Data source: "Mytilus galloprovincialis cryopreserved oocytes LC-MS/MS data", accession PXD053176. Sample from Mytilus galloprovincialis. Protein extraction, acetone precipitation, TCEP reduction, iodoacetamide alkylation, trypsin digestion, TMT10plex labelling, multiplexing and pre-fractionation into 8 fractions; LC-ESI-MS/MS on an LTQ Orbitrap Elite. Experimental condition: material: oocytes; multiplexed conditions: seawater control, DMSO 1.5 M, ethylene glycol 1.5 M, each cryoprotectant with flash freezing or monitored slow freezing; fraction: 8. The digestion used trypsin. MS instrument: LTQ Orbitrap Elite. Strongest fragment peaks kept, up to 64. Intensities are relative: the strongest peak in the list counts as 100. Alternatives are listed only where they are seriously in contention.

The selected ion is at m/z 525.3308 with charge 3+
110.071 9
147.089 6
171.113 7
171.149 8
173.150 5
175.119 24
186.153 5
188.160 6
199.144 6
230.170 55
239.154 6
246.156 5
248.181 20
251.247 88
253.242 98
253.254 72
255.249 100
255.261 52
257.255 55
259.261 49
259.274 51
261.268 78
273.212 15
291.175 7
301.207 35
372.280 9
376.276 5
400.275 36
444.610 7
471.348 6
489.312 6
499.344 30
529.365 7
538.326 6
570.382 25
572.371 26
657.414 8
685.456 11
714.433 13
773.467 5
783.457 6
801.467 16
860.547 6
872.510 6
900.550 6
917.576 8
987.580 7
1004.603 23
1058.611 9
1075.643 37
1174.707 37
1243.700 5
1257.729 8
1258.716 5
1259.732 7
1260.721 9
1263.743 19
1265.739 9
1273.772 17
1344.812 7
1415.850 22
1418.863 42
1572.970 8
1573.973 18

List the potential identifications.
[+229.1629]-AVVASGSALGK[+229.1629]R (90%)

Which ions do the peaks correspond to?
175.119 is y1; 230.170 is intact tag; 273.212 is a1; 301.207 is b1; 372.280 is a2; 400.275 is b2; 471.348 is a3; 499.344 is b3; 538.326 is y9(2+); 570.382 is b4; 572.371 is y3-NH3; 657.414 is b5; 685.456 is y4-NH3; 714.433 is b6; 773.467 is a7; 783.457 is b7-H2O; 801.467 is b7; 860.547 is y6; 872.510 is b8; 900.550 is y7-NH3; 917.576 is y7; 987.580 is y8-NH3; 1004.603 is y8; 1058.611 is y9-NH3; 1075.643 is y9; 1174.707 is y10; 1273.772 is y11; 1573.973 is prec